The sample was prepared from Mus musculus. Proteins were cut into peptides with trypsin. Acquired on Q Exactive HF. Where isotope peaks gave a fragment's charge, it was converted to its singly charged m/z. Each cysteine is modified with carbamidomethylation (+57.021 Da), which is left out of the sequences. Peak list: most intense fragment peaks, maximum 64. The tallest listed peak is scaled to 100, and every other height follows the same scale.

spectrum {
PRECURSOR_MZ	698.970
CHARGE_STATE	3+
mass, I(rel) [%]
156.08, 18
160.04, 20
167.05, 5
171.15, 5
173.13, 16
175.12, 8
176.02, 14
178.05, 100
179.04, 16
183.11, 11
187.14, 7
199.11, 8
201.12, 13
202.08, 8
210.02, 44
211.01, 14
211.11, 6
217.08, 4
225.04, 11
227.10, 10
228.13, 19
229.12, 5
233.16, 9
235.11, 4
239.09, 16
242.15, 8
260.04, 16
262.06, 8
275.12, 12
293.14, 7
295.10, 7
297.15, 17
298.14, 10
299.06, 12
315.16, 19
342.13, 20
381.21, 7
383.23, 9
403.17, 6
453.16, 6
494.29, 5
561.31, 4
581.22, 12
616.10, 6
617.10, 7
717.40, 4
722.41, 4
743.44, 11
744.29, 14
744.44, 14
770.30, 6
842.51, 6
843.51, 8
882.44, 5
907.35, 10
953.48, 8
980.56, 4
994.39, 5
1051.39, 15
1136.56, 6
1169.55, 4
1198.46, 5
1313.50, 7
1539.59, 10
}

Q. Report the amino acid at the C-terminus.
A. H = histidine.

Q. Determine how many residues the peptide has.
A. Its length is 17 residues.

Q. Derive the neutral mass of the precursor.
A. Mass (neutral) 2093.888 Da, computed as (m/z − 1.00728) × 3.

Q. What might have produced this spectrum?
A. INSLQPEDFGSYYCQHH
Estimated confidence: very high, 99%

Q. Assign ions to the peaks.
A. 156.08 is y1, 211.11 is b2-NH3, 228.13 is b2, 275.12 is y2-H2O, 293.14 is y2, 297.15 is b3-H2O, 298.14 is b3-NH3, 315.16 is b3, 342.13 is internal PED, 581.22 is y4, 744.29 is y5, 770.30 is y12++, 907.35 is y6, 994.39 is y7, 1051.39 is y8, 1198.46 is y9, 1313.50 is y10, 1539.59 is y12